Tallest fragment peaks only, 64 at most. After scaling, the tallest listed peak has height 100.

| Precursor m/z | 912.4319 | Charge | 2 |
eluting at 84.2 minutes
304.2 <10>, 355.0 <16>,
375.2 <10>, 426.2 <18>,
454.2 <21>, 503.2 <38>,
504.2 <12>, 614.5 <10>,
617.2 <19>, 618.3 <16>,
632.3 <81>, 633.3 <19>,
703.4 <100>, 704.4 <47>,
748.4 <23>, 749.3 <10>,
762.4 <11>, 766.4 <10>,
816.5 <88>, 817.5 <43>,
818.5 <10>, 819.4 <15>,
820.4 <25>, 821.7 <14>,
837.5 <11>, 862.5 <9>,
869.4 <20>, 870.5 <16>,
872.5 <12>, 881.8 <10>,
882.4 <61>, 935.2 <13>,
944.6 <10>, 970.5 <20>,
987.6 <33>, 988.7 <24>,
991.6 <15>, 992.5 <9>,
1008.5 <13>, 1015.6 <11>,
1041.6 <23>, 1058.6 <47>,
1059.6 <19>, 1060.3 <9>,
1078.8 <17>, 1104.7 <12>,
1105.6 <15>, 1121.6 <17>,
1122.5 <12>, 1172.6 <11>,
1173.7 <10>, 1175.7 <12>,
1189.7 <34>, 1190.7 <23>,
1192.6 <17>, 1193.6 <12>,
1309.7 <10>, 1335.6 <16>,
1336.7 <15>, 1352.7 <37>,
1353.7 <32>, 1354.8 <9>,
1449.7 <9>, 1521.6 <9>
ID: EENVYMAK[+43.0058]LAEQAER
Probability correct: 90%
Elemental formula: C76H122N22O28S
Error: -1.5 ppm
Matched intensity: 69%
Cleavages seen: 10 of 14
Assigned peaks:
  703.4 y6
  816.5 y7
  632.3 y5
  704.4 y6 M+1
  1058.6 y9
  817.5 y7 M+1
  503.2 y4
  1352.7 y11
  1189.7 y10
  987.6 y8
  1353.7 y11 M+1
  820.4 b7-NH3
  988.7 y8 M+1
  748.4 b6-H2O
  1041.6 y9-NH3
  1190.7 y10 M+1
  454.2 b4-H2O
  1059.6 y9 M+1
  617.2 b5-H2O
  633.3 y5 M+1
  1192.6 b10
  1121.6 b9
  819.4 b7-H2O
  1008.5 b8
  1175.7 b10-NH3
  1122.5 b9 M+1
  1193.6 b10 M+1
  504.2 y4 M+1
  837.5 b7
  1172.6 y10-NH3
  766.4 b6
  304.2 y2
  375.2 y3
  1449.7 b12

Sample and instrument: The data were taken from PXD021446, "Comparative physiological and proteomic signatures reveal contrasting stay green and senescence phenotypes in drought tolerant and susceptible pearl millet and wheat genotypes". Species listed for the study: Triticum aestivum and [Pennisetum] glaucum subsp. monodii. Protease for the digest: trypsin. Instrument: LTQ Orbitrap Elite, CID. Low-resolution MS/MS; allow 0.5 m/z on fragment masses.